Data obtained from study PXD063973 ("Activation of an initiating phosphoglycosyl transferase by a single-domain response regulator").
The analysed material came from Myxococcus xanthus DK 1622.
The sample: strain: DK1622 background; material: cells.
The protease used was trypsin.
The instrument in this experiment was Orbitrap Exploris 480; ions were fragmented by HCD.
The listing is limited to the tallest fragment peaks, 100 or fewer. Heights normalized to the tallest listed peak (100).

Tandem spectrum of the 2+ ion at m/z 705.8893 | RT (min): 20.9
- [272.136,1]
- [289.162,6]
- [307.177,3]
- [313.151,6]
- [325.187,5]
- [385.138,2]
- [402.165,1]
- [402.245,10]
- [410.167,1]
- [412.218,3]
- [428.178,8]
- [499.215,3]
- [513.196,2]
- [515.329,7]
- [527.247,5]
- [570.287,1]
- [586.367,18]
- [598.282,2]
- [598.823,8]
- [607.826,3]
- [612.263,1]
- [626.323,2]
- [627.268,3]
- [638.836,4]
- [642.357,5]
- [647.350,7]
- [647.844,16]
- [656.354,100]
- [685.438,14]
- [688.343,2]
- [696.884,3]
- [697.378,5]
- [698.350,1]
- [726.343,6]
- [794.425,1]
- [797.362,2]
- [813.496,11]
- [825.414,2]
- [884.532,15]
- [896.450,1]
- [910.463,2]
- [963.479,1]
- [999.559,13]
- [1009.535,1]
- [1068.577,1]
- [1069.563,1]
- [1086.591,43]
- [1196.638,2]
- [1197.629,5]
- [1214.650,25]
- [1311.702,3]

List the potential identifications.
* VPQSDAQVALLNR - 99%

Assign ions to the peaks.
mz,ion
272.136,y2-NH3
289.162,y2
307.177,b3-H2O
313.151,internal-PQS
325.187,b3
402.165,internal-QSDA
402.245,y3
412.218,b4
428.178,internal-PQSD
499.215,internal-PQSDA
515.329,y4
527.247,b5
570.287,a6
586.367,y5
598.282,b6
598.823,y11-H2O^2
607.826,y11^2
647.350,y12-H2O^2
647.844,y12-NH3^2
656.354,y12^2
685.438,y6
696.884,parent-H2O^2
697.378,parent-NH3^2
698.350,a7
726.343,b7
813.496,y7
825.414,b8
884.532,y8
896.450,b9
999.559,y9
1009.535,b10
1068.577,y10-H2O
1069.563,y10-NH3
1086.591,y10
1196.638,y11-H2O
1197.629,y11-NH3
1214.650,y11
1311.702,y12

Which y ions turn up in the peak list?
y2, y3, y4, y5, y6, y7, y8, y9, y10, y11 and y12.

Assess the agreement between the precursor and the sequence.
Error in ppm: +1.0 (calculated m/z 705.8886).

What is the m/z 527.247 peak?
The identity of the m/z 527.247 peak is b5: the first 5 residues (VPQSD), charge 1+.

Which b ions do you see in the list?
b3, b4, b5, b6, b7, b8, b9 and b10.